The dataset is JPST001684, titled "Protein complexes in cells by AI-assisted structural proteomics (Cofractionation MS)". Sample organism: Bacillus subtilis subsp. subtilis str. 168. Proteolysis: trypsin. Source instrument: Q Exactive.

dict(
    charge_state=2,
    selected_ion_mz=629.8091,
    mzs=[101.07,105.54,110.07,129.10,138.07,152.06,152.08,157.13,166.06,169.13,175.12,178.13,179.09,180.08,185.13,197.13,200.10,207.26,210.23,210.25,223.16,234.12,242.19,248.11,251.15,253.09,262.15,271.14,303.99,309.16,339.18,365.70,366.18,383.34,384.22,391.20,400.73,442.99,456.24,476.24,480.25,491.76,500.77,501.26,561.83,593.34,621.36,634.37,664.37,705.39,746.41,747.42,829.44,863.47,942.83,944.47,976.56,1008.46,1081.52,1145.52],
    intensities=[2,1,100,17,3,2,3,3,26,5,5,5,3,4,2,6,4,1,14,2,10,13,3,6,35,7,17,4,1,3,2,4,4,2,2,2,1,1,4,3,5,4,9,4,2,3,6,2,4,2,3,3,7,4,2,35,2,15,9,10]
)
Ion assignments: [(110.07, "Imm-H"), (175.12, "y(1)"), (223.16, "a(2)"), (251.15, "b(2)"), (253.09, "internal HD"), (262.15, "y(2)"), (366.18, "b(3)"), (391.20, "y(3)"), (746.41, "y(6)"), (829.44, "y(7)-64"), (944.47, "y(8)-64"), (1008.46, "y(8)"), (1081.52, "y(9)-64"), (1145.52, "y(9)")]
Interpretation: IHDM(ox)ELLESR [0.99]
PTMs: oxidation on M4
Formula: C52H87N15O19S
Calculated monoisotopic mass: 1257.6023 Da
Share of listed intensity explained: 56%
Protein: Asparagine--tRNA ligase (asnS, P39772)
Organism: Bacillus subtilis
Observed mass: 1257.604 Da
Residues whose order the peaks leave open: E5-L7